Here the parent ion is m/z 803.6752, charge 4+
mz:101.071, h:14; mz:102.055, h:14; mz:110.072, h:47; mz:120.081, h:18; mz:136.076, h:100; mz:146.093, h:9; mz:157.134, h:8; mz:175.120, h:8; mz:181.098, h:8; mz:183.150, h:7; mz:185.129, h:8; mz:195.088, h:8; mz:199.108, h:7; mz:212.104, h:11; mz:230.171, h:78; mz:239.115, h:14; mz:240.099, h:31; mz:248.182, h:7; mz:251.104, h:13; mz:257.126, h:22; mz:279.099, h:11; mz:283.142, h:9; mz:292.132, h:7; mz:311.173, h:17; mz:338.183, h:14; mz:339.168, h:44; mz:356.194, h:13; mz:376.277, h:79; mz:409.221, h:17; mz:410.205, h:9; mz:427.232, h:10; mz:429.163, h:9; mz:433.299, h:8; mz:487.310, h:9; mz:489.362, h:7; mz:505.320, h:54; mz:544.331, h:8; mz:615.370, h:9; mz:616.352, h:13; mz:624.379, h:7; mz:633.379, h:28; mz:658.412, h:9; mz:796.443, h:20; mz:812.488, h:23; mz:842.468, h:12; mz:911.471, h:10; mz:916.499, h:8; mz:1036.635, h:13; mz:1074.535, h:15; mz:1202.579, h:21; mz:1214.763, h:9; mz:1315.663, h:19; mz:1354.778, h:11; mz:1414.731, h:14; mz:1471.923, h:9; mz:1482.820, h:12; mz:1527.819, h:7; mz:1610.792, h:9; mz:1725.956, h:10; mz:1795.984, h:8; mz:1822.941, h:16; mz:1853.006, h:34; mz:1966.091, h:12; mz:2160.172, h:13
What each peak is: y1 = 376.277 | y2 = 505.320 | y3 = 633.379 | y4 = 796.443 | y5 = 911.471 | y6 = 1074.535 | b2 = 257.126 | b3 = 356.194 | b4 = 427.232 | y2-H2O = 487.310 | y3-H2O = 615.370 | y3-NH3 = 616.352 | b2-H2O = 239.115 | b2-NH3 = 240.099 | b3-H2O = 338.183 | b3-NH3 = 339.168 | b4-H2O = 409.221 | b4-NH3 = 410.205 | b13-H2O = 1610.792 | b15-H2O = 1822.941 | a1 = 101.071 | internal LA-CO = 157.134 | internal PT-H2O = 181.098 | internal LA = 185.129 | internal PT = 199.108 | internal YD-CO = 251.104 | internal YD = 279.099 | internal YQ = 292.132 | internal PTDD = 429.163 | internal GK[TMT6plex]E = 544.331 | immonium E = 102.055 | immonium Y = 136.076 | cleaved tag = 230.171
Peptide: QQVAPTDDETGK[TMT6plex]ELVLALYDYQEK[TMT6plex] [fairly confident, 90%]
Elemental formula: C137[13C]8H229N31[15N]2O48 | Calculated monoisotopic mass: 3210.6702 Da | Error: +0.5 ppm | Intensity explained: 64% | Bonds covered: 9 of 23 | Species: Homo sapiens | Observed mass: 3210.672 Da

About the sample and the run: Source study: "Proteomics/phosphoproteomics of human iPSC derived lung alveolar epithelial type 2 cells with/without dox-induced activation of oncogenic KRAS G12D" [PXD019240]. The sample was obtained from Homo sapiens. Sample conditions: strain: iPSC line with NKX2-1 GFP and SFTPC tdTomato reporters; material: iPSC-derived alveolar epithelial type 2 cells; genotype: doxycycline-inducible KRAS G12D in AAVS1; extract: whole proteome; tmt mix: doxycycline vs vehicle. Protein cleavage by trypsin. Spectra from Q Exactive HF-X. Note that fragments of known charge are reported as if singly charged.